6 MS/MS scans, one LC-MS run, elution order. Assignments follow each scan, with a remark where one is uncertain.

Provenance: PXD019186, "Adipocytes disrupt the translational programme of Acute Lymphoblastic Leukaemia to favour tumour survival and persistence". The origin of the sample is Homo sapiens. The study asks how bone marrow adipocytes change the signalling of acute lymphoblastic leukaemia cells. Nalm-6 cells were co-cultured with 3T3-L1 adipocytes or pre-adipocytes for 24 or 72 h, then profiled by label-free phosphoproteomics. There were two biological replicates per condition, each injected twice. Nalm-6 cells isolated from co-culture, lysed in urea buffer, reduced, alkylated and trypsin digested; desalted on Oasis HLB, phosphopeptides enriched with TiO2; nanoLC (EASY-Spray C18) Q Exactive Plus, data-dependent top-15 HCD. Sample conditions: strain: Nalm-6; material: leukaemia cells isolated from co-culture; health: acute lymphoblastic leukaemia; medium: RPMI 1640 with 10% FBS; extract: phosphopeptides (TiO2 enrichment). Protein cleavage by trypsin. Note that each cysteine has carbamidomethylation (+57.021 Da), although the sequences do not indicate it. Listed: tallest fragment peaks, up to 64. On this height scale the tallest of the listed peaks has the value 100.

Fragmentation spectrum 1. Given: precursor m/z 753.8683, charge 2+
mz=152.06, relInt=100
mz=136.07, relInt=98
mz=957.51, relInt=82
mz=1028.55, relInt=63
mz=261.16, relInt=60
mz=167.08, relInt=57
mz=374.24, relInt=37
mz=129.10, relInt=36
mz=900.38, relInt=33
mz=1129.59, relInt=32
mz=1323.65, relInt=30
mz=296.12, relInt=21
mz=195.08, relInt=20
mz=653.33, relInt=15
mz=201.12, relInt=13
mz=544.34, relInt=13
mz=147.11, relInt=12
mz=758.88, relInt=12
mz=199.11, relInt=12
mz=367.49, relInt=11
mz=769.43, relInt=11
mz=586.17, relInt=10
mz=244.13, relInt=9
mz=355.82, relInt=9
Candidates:
1. IS[Phospho]PTAGNQNGLLNK | 0.95
PTMs: phosphorylation on S2
Assigned peaks: 129.10 [y1-H2O]; 147.11 [y1]; 199.11 [internal PT]; 244.13 [y2-NH3]; 261.16 [y2]; 374.24 [y3]; 544.34 [y5]; 769.43 [y7-NH3]; 957.51 [y9]; 1028.55 [y10]; 1129.59 [y11]

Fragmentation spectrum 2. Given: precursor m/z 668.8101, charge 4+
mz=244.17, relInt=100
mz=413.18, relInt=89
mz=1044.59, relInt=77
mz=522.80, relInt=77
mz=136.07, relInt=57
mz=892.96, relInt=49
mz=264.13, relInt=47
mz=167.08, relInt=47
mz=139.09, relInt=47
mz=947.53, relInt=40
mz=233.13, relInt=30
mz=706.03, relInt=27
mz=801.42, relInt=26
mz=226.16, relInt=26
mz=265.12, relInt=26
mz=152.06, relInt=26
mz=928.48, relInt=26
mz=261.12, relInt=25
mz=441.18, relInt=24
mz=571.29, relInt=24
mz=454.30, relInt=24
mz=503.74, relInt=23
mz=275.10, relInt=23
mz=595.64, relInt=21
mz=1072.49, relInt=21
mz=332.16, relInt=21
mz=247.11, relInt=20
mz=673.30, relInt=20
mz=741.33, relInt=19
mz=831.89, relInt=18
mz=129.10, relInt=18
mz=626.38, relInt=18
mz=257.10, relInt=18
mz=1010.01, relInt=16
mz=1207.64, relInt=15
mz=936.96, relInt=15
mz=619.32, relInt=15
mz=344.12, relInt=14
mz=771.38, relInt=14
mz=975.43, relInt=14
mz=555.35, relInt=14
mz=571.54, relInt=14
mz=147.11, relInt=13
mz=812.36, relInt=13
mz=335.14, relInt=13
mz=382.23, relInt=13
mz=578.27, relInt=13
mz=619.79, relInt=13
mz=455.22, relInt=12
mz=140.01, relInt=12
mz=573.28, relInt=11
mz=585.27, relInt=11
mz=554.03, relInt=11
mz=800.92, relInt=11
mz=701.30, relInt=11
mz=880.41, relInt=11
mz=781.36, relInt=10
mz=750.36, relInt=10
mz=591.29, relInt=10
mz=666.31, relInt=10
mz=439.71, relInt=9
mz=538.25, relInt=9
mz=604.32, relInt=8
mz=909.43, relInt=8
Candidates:
1. EYS[Phospho]PPYAPSHQQYPPSHATPLPK | 0.90
2. EYSPPY[Phospho]APSHQQYPPSHATPLPK | 0.05
The site of the modification is ambiguous.
PTMs: phosphorylation on S3
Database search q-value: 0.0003
Assigned peaks for the leading candidate: 129.10 [y1-H2O]; 136.07 [immonium Y]; 147.11 [y1]; 226.16 [y2-H2O]; 233.13 [internal PY-CO]; 244.17 [y2]; 261.12 [internal PY]; 265.12 [a2]; 275.10 [b2-H2O]; 332.16 [internal PYA]; 382.23 [y7 2+]; 454.30 [y4]; 522.80 [y10 2+]; 554.03 [y20 4+]; 555.35 [y5]; 578.27 [internal PSHQQ]; 591.29 [internal PPSHAT]; 595.64 [y16 3+]; 604.32 [y11 2+]; 619.32 [y17 3+]; 626.38 [y6]; 706.03 [y19 3+]; 741.33 [internal PSHQQY]; 800.92 [y14 2+]; 892.96 [y16 2+]; 928.48 [y17 2+]; 947.53 [y9]; 1010.01 [y18 2+]; 1044.59 [y10]; 1207.64 [y11]

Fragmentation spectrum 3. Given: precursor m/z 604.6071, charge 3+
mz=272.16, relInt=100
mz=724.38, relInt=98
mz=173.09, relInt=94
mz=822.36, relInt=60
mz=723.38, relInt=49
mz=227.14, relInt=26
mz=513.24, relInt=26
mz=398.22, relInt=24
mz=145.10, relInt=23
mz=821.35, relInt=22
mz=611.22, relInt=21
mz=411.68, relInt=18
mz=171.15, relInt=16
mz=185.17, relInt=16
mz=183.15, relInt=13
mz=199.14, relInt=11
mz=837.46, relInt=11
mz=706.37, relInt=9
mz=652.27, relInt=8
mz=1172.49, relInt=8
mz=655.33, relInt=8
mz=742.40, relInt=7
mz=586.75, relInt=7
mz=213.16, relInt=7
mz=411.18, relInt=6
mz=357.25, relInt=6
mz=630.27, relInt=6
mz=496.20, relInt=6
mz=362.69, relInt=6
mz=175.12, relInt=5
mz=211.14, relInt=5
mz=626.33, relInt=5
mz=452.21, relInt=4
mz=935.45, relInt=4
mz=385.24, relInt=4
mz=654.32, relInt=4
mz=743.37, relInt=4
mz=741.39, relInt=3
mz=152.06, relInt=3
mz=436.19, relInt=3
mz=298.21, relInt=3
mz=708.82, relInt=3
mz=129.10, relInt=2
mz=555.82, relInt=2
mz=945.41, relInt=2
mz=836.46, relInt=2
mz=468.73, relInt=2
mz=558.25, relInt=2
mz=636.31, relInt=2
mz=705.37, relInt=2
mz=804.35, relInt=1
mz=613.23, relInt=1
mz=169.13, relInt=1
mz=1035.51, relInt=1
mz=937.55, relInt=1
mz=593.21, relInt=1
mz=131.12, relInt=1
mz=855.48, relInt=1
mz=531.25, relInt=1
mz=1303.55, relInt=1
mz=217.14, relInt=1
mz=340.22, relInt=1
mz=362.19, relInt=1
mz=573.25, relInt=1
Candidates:
1. VVVLMGS[Phospho]TSDLGHCEK | 0.60
2. VVVLMGST[Phospho]SDLGHCEK | 0.25
3. anything else | 0.15
The site of the modification is ambiguous.
Assigned peaks for the leading candidate: 129.10 [y1-H2O]; 171.15 [a2]; 199.14 [b2]; 298.21 [b3]; 436.19 [y3]; 558.25 [y10-H3PO4 2+]; 573.25 [y4]; 586.75 [y11-H3PO4 2+]; 613.23 [y5-NH3]; 630.27 [y5]; 652.27 [y12-H3PO4 2+]; 708.82 [y13-H3PO4 2+]; 945.41 [y8]; 1172.49 [y11-H3PO4]; 1303.55 [y12-H3PO4]

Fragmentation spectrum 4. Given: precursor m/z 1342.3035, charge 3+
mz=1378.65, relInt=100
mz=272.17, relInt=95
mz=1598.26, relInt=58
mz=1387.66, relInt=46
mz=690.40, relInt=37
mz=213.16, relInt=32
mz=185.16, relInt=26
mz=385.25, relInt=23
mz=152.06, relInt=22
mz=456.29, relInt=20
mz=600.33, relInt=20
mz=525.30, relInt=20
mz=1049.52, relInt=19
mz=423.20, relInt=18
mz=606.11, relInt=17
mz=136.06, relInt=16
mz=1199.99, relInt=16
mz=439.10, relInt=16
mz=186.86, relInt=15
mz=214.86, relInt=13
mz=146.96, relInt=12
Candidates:
1. IVVGSSVAPGNTAPSPSSPTS[Phospho]PTSDATTSLEMNNPHAIPR | 0.15
2. IVVGSSVAPGNTAPSPSS[Phospho]PTSPTSDATTSLEMNNPHAIPR | 0.10
3. IVVGSSVAPGNTAPS[Phospho]PSSPTSPTSDATTSLEMNNPHAIPR | 0.10
4. anything else | 0.65
The site of the modification is ambiguous.
Assigned peaks for the leading candidate: 185.16 [a2]; 213.16 [b2]; 272.17 [y2]; 385.25 [y3]; 456.29 [b5]; 525.30 [b6-H2O]; 690.40 [y6]; 1049.52 [y9]; 1387.66 [y27-H3PO4 2+]

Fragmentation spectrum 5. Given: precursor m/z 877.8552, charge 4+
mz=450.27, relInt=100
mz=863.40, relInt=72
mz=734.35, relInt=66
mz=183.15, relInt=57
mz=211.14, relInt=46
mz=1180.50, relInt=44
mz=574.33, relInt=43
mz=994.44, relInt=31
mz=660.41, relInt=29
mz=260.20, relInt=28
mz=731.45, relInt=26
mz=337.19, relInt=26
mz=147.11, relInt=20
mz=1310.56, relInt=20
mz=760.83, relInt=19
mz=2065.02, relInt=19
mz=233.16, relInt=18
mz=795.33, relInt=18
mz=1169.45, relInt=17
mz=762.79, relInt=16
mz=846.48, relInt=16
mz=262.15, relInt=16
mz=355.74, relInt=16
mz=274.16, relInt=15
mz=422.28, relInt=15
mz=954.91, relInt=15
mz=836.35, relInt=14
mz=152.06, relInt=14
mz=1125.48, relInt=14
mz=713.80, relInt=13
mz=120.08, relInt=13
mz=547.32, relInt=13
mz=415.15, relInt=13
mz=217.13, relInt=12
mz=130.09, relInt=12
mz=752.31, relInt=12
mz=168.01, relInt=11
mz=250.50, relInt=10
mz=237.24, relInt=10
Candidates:
1. LPPAAPIADSENNNS[Phospho]TMAS[Phospho]ASEGEMECGQELK | 0.15
2. LPPAAPIADSENNNSTMAS[Phospho]AS[Phospho]EGEMECGQELK | 0.10
3. LPPAAPIADSENNNS[Phospho]TMASAS[Phospho]EGEMECGQELK | 0.10
4. LPPAAPIADSENNNS[Phospho]T[Phospho]MASASEGEMECGQELK | 0.10
5. anything else | 0.55
The site of the modification is ambiguous.
Assigned peaks for the leading candidate: 130.09 [y1-NH3]; 147.11 [y1]; 183.15 [a2]; 211.14 [b2]; 260.20 [y2]; 337.19 [internal PPAA]; 422.28 [a5]; 450.27 [b5]; 547.32 [b6]; 574.33 [y5]; 660.41 [b7]; 731.45 [b8]; 734.35 [y6]; 846.48 [b9]; 863.40 [y7]; 994.44 [y8]; 1180.50 [y10]

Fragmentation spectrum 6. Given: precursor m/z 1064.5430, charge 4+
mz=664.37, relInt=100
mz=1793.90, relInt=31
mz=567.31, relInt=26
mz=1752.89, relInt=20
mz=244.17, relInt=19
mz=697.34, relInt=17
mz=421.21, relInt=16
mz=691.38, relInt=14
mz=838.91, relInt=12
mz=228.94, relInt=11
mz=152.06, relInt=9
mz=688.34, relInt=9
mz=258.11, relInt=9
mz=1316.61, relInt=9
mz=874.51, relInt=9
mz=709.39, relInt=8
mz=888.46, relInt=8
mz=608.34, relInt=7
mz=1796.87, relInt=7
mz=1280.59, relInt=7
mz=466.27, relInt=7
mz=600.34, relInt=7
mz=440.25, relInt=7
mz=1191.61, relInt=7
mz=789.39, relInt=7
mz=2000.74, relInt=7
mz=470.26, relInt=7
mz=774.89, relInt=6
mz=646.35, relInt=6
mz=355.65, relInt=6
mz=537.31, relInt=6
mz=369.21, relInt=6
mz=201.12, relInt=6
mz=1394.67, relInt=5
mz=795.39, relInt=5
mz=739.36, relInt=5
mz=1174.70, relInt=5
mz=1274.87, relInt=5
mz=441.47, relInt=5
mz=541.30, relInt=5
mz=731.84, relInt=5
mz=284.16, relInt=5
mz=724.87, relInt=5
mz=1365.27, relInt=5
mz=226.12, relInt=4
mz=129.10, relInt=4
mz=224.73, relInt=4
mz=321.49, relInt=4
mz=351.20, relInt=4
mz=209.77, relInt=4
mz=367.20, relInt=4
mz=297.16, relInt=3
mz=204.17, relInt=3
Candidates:
1. EVEQPRPQDSNLSLTVPAPTVAATPQLVTSSS[Phospho]PLPPPEPK | 0.55
2. EVEQPRPQDSNLSLTVPAPTVAATPQLVTSS[Phospho]SPLPPPEPK | 0.15
3. EVEQPRPQDSNLSLTVPAPTVAATPQLVTS[Phospho]SSPLPPPEPK | 0.10
4. EVEQPRPQDSNLSLTVPAPTVAATPQLVT[Phospho]SSSPLPPPEPK | 0.05
5. anything else | 0.15
The site of the modification is ambiguous.
Assigned peaks for the leading candidate: 129.10 [y1-H2O]; 201.12 [a2]; 226.12 [internal QP]; 244.17 [y2]; 258.11 [internal EQ]; 284.16 [y5 2+]; 369.21 [internal TVPA]; 421.21 [internal PPPE]; 440.25 [internal TPQL]; 466.27 [internal PAPTV]; 470.26 [y4]; 537.31 [internal PAPTVA]; 541.30 [internal PTVAAT]; 567.31 [y5]; 646.35 [y6-H2O]; 664.37 [y6]; 688.34 [b12-H2O 2+]; 697.34 [b12 2+]; 731.84 [b13-H2O 2+]; 739.36 [b6]; 838.91 [b15-H2O 2+]; 874.51 [y8]; 888.46 [b16-H2O 2+]; 1280.59 [b11]; 1316.61 [y12]; 1793.90 [b16]